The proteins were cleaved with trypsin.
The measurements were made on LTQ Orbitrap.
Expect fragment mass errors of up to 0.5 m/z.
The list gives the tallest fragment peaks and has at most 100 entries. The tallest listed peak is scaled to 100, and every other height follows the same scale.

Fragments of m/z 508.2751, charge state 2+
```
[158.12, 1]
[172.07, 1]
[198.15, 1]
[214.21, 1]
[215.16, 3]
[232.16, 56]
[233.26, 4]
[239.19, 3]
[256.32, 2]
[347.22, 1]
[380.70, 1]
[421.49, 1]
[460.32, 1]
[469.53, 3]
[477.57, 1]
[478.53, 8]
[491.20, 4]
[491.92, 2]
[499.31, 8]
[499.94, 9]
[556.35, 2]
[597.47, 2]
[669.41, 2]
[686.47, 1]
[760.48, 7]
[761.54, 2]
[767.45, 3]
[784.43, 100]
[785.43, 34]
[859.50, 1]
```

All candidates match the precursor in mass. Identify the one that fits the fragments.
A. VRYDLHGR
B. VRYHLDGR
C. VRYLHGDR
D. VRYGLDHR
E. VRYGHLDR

B = VRYHLDGR. Compare the matched b and y ions: 7 for A, 11 for B, 7 for C, 5 for D and 5 for E.

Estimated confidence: high, 99%
What each peak is:
- y2-NH3, 215.16
- y2, 232.16
- b2-NH3, 239.19
- y3, 347.22
- parent-H2O²⁺, 499.31
- b4, 556.35
- y5, 597.47
- b5, 669.41
- y6, 760.48
- y6 iso1, 761.54
- b6-NH3, 767.45
- b6, 784.43
- b6 iso1, 785.43